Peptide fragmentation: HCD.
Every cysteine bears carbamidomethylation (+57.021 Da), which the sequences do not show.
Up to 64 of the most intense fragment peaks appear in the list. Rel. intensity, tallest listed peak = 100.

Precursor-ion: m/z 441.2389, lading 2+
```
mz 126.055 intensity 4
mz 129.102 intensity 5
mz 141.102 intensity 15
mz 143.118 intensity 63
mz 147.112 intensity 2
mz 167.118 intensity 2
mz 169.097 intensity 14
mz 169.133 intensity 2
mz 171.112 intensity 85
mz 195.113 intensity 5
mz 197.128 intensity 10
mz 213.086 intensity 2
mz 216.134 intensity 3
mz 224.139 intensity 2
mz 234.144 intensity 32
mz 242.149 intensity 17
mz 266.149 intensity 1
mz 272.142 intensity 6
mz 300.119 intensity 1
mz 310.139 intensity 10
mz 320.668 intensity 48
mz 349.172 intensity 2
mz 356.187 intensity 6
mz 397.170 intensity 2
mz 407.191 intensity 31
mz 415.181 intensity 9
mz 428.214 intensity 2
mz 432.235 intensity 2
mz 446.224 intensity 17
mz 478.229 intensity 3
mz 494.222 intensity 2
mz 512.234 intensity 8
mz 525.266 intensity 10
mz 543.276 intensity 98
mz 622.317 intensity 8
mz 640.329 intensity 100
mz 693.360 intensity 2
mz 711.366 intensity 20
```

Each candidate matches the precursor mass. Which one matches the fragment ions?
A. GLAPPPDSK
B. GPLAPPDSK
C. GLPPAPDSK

A, that is, GLAPPPDSK.

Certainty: 99%
Fragment matches: 129.102 is y1-H2O; 141.102 is internal AP-CO; 143.118 is a2; 147.112 is y1; 167.118 is internal PP-CO; 169.097 is internal AP; 171.112 is b2; 195.113 is internal PP; 213.086 is internal PD; 216.134 is y2-H2O; 224.139 is b3-H2O; 234.144 is y2; 242.149 is b3; 266.149 is internal APP; 272.142 is y5++; 300.119 is internal PDS; 310.139 is internal PPD; 320.668 is y6++; 349.172 is y3; 356.187 is y7++; 397.170 is internal PPDS; 407.191 is internal PPPD; 428.214 is y4-H2O; 432.235 is p-H2O++; 446.224 is y4; 494.222 is internal PPPDS; 525.266 is y5-H2O; 543.276 is y5; 622.317 is y6-H2O; 640.329 is y6; 693.360 is y7-H2O; 711.366 is y7